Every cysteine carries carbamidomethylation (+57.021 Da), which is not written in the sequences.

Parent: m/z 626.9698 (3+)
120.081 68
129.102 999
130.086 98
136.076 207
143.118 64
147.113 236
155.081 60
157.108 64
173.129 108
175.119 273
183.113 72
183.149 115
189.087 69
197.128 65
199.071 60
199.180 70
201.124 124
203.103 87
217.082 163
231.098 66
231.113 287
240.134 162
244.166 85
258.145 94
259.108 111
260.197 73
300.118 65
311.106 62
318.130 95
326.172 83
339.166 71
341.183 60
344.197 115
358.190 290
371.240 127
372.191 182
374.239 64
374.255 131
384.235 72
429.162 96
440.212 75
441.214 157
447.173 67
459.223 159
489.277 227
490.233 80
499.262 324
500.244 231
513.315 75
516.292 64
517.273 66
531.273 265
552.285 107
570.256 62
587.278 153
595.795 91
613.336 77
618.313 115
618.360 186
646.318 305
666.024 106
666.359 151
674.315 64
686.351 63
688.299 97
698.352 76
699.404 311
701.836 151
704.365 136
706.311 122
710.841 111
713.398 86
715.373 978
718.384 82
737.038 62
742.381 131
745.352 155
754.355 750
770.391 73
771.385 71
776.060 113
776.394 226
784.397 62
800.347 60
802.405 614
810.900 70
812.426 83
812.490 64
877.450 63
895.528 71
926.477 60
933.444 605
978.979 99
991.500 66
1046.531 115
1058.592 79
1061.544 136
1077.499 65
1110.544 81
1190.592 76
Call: (pyro)-QFLSETEKMSPEDRAK [secure]
Molecular formula: C80H127N21O29S; Monoisotopic mass: 1877.8829 Da; Mass error: +2.5 ppm; Share of listed intensity explained: 61%; Protein's organism: Homo sapiens; Observed mass: 1877.888 Da
Labelled peaks: 120.08 [imm(F)]; 129.10 [y1-H2O]; 130.09 [y1-NH3]; 147.11 [y1]; 189.09 [internal SE-CO]; 199.07 [internal SE-H2O]; 201.12 [y2-NH3]; 203.10 [internal ET-CO]; 217.08 [internal SE]; 231.10 [internal ET]; 231.11 [a2]; 240.13 [internal EK-H2O]; 258.15 [internal EK]; 259.11 [b2]; 300.12 [internal SET-H2O]; 318.13 [internal SET]; 344.20 [a3]; 358.19 [y6++]; 372.19 [b3]; 374.26 [y3]; 429.16 [internal SPED]; 441.21 [b4-H2O]; 447.17 [internal SETE]; 459.22 [b4]; 489.28 [y4]; 490.23 [internal TEKM]; 531.27 [y9++]; 570.26 [b5-H2O]; 587.28 [y10-NH3++]; 595.80 [y10++]; 646.32 [y11++]; 698.35 [y6-NH3]; 701.84 [y12-H2O++]; 710.84 [y12++]; 715.37 [y6]; 745.35 [y13-H2O++]; 754.36 [y13++]; 784.40 [y7-H2O]; 800.35 [b7-H2O]; 802.41 [y7]; 810.90 [y14++]; 933.44 [y8]; 1061.54 [y9]; 1077.50 [b9]; 1190.59 [y10]

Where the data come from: The sample was obtained from Homo sapiens. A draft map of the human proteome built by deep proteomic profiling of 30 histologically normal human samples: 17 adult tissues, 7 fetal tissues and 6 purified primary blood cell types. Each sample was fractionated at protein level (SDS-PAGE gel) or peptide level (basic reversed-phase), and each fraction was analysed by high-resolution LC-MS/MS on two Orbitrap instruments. Sample conditions: clinical group: histologically normal; time: fetal; material: ovary; extract: basic reversed-phase peptide fractionation; method: basic reversed-phase fractionation, LTQ Orbitrap Elite; fraction: 16. The digesting enzyme was trypsin. The spectra were recorded with HCD fragmentation.